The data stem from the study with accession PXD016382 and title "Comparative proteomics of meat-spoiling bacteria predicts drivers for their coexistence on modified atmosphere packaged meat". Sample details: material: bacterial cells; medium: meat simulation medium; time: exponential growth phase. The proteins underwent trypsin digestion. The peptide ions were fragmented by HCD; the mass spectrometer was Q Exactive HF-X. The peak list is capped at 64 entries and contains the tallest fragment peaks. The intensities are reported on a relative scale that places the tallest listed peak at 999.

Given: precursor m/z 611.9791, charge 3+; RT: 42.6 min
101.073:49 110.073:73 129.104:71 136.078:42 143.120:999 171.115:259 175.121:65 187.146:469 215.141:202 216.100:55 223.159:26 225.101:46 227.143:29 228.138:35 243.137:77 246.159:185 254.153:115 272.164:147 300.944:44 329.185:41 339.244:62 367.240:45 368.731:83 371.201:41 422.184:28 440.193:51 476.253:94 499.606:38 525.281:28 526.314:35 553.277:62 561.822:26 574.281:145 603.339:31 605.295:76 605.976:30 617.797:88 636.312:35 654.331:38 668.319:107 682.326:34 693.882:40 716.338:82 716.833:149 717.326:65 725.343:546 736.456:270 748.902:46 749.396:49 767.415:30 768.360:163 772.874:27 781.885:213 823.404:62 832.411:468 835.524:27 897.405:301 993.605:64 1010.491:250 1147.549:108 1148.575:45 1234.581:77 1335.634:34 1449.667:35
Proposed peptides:
1. GITINTSHIEYETEAR (0.99)
Modified residues: none
Elemental formula: C78H124N22O29
Calculated monoisotopic mass: 1832.8905 Da
Matched intensity: 81%
Observed mass: 1832.915 Da
Peak annotations:
m/z 175.121: y1
m/z 246.159: y2
m/z 476.253: y4
m/z 605.295: y5
m/z 768.360: y6
m/z 897.405: y7
m/z 1010.491: y8
m/z 1147.549: y9
m/z 574.281: y9²⁺
m/z 1234.581: y10
m/z 617.797: y10²⁺
m/z 1335.634: y11
m/z 668.319: y11²⁺
m/z 1449.667: y12
m/z 725.343: y12²⁺
m/z 781.885: y13²⁺
m/z 832.411: y14²⁺
m/z 171.115: b2
m/z 272.164: b3
m/z 716.338: y12-H2O²⁺
m/z 716.833: y12-NH3²⁺
m/z 772.874: y13-H2O²⁺
m/z 823.404: y14-H2O²⁺
m/z 254.153: b3-H2O
m/z 367.240: b4-H2O
m/z 143.120: a2
m/z 605.976: parent-H2O³⁺
m/z 187.146: int. IT-CO
m/z 215.141: int. IT
m/z 216.100: int. NT
m/z 225.101: int. SH
m/z 228.138: int. IN
m/z 243.137: int. IE
m/z 329.185: int. TIN
m/z 440.193: int. NTSH
m/z 110.073: immonium H
m/z 136.078: immonium Y